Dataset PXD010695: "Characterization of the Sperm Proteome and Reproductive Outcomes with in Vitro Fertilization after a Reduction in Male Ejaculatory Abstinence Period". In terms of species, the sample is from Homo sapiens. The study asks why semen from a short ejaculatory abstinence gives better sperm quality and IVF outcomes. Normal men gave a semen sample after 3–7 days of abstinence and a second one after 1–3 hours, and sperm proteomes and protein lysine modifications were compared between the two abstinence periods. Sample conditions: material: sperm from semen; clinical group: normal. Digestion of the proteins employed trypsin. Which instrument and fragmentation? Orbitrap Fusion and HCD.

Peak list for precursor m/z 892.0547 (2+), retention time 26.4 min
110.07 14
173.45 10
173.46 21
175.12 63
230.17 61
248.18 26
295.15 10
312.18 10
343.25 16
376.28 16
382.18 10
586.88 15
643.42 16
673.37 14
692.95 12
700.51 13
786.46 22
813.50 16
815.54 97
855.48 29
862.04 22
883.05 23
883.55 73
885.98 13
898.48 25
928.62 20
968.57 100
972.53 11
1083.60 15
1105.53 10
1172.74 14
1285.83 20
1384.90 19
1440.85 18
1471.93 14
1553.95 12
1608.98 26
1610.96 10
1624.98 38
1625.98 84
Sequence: (tmt)-LK(tmt)DLPFIVSHR (very strong)
Modifications: a TMT 6/10/11-plex tag on the N-terminus and a TMT 6/10/11-plex tag on K2
Molecular formula: C78[13C]8H141N19[15N]2O19
Monoisotopic mass: 1782.0922 Da
Precursor mass error: +1.5 ppm
Explained intensity: 67%
Cleavages seen: 9 of 10
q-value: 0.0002
Taxon: Homo sapiens
Order taken from the database: P5-F6
Marked peaks: imm. H = 110.07 | y1 = 175.12 | tag ion = 230.17 | y2-NH3 = 295.15 | y2 = 312.18 | b1 = 343.25 | y3-NH3 = 382.18 | b6²⁺ = 586.88 | b7²⁺ = 643.42 | b8²⁺ = 692.95 | b2 = 700.51 | b3 = 815.54 | y7 = 855.48 | parent-H2O²⁺ = 883.05 | parent-NH3²⁺ = 883.55 | b4 = 928.62 | y8 = 968.57 | y9 = 1083.60 | b6 = 1172.74 | b7 = 1285.83 | b8 = 1384.90 | y10 = 1440.85 | b9 = 1471.93 | b10 = 1608.98